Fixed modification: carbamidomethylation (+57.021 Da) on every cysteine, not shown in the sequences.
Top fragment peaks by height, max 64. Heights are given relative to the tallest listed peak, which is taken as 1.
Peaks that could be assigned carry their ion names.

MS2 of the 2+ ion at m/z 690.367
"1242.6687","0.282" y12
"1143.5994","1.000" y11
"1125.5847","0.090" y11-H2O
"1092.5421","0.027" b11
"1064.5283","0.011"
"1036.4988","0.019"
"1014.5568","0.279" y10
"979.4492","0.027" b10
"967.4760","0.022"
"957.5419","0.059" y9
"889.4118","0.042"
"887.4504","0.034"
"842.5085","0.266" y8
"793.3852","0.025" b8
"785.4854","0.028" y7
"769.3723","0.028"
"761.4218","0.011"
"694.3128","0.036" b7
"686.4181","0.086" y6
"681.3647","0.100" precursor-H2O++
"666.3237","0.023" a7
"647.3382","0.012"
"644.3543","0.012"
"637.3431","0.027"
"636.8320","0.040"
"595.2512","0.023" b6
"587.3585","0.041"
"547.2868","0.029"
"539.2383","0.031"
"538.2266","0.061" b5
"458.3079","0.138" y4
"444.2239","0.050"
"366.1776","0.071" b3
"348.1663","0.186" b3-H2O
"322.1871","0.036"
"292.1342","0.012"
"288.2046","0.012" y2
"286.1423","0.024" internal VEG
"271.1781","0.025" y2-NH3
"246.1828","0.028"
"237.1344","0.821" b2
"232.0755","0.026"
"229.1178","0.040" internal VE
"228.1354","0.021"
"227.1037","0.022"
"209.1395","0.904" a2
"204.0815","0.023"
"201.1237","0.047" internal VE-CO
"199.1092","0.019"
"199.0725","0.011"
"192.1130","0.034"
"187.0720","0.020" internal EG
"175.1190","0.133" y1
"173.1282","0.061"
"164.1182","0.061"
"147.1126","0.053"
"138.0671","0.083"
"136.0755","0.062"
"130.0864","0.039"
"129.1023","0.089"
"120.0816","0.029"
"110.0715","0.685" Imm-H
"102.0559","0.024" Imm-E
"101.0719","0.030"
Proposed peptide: HVEGDGVVEGIIR (0.99)
PTMs: none
Molecular formula: C59H98N18O20
Neutral mass: 1378.719 Da
Residues the ladder does not order: none

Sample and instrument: The sample under study is from Homo sapiens. Sample conditions: run type: fraction series; strain: Hep3B; material: cells; health: hepatocellular carcinoma; method: Q Exactive, data-dependent LC-MS/MS; fraction: fraction 22. Fragmentation was carried out by HCD.